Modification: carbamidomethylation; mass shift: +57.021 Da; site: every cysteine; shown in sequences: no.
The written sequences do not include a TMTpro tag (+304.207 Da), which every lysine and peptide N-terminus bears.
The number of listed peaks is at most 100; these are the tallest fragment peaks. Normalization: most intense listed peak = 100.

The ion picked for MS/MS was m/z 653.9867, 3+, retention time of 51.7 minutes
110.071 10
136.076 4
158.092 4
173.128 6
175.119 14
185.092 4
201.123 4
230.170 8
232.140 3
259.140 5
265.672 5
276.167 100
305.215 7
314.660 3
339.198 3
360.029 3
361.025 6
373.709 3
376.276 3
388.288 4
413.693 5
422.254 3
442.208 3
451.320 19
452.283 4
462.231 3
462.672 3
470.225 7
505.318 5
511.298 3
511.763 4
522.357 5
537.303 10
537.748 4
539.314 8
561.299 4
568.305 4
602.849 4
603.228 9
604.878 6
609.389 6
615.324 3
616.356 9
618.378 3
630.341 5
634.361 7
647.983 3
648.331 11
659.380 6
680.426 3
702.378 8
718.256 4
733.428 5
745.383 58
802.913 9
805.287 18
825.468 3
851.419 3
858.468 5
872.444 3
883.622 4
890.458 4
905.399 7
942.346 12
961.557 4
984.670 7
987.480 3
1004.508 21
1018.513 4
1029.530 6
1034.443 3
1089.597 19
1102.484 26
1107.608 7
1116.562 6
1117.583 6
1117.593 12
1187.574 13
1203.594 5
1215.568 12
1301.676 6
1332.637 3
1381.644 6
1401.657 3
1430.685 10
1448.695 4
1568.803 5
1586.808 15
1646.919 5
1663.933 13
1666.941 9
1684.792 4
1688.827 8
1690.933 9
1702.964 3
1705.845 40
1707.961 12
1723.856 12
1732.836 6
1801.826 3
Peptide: RS(ph)ESSGNLPSVADTR, 0.98
PTMs: phosphorylation on S2
Mass error: -0.0 ppm
Share of listed intensity explained: 46%
Backbone bonds with an ion: 11 of 14
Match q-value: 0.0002
From protein: A-kinase anchor protein 1, mitochondrial (Akap1, O08715)
Position in protein: 100-114
Assigned peaks:
276.17,y2
745.38,y7
1102.48,b7
1004.51,b7-98
1586.81,b13-98
175.12,y1
1187.57,a8
1117.59,b8-98
1215.57,b8
648.33,y6
305.22,cleaved tag
470.23,internal PSVAD
659.38,b3-98
1116.56,y11
1029.53,y10
1301.68,b10-98
1381.64,b10-18
1203.59,y12
413.69,b4-18^2+
858.47,y8
259.14,y2-17
265.67,b2-98^2+
890.46,b6-98
158.09,y1-17
1684.79,b13
561.30,y5
185.09,internal PS
462.23,y4
373.71,b4-98^2+
314.66,b2^2+
1332.64,y13
1401.66,y14-98
647.98,precursor-18^3+

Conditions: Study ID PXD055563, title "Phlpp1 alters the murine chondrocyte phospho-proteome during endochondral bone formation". Sample organism: Mus musculus. Digestion was done with trypsin. Note that the instrument was Orbitrap Fusion Lumos.